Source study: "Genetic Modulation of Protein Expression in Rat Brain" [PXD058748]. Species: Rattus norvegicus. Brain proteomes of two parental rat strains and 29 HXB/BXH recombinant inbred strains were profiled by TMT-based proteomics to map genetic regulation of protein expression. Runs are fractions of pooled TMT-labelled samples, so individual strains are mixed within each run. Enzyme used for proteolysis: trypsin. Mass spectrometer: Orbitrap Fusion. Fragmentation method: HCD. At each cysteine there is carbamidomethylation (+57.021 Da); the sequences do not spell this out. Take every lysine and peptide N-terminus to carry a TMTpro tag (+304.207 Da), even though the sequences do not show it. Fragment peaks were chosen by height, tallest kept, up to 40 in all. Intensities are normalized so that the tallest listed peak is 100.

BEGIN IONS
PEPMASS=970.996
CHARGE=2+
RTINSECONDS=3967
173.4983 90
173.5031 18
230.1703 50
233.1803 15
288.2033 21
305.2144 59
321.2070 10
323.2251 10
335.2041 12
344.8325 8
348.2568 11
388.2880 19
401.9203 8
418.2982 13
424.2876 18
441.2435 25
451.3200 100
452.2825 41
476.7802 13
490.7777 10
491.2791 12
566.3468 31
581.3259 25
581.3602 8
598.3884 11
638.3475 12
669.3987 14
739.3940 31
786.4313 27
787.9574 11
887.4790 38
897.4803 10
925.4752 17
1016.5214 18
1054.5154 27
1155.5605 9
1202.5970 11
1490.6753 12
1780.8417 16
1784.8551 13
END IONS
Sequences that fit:
1. FEGTWETGYDK (near certain)
Mods: only the fixed ones | Explained intensity: 54% | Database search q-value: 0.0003
Assigned peaks: cleaved tag = 305.21, a1 = 424.29, y1 = 451.32, b1 = 452.28, y2 = 566.35, b2 = 581.33, b3 = 638.35, b4 = 739.39, y4 = 786.43, y5 = 887.48, a5 = 897.48, b5 = 925.48, y6 = 1016.52, b6 = 1054.52, b7 = 1155.56, y7 = 1202.60, b10 = 1490.68